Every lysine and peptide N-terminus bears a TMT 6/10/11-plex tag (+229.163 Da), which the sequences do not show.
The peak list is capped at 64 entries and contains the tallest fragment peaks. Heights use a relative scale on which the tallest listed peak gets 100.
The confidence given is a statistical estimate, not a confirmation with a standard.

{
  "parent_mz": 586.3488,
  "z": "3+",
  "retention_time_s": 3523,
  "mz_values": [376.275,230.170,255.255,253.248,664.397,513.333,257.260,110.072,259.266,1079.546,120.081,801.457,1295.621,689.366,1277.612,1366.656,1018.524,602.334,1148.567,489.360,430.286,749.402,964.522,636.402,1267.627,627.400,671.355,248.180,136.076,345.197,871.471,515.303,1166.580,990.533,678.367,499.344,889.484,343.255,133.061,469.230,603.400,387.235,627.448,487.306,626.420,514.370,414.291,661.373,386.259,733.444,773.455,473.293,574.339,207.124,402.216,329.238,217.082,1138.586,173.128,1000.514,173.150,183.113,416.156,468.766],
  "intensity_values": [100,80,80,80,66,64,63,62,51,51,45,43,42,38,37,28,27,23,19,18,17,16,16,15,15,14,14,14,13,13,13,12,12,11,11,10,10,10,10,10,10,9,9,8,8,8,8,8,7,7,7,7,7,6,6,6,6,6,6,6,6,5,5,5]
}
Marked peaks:
376.275	y_1
513.333	y_2
626.420	y_3
329.238	b_1
386.259	b_2
473.293	b_3
602.334	b_4
689.366	b_5
889.484	b_7
1018.524	b_8
671.355	b_5-H2O
871.471	b_7-H2O
1000.514	b_8-H2O
574.339	a_4
661.373	a_5
990.533	a_8
110.072	Imm-H
230.170	intact tag
Call: VGSESLSELLHK (near certain, 99%)
Chemical formula: C72[13C]8H135N17[15N]2O24; Calculated monoisotopic mass: 1756.0136 Da; Explained intensity: 34%; Protein match: Glycosyltransferase (KIW84_012608, A0A9D5BI63); Location: 97-108; Species: Pisum sativum

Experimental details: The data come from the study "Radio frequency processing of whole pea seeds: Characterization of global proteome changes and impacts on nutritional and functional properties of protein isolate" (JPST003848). Biological source: Lathyrus oleraceus subsp. oleraceus. Enzyme used for proteolysis: trypsin. What were the spectra measured on? Q Exactive.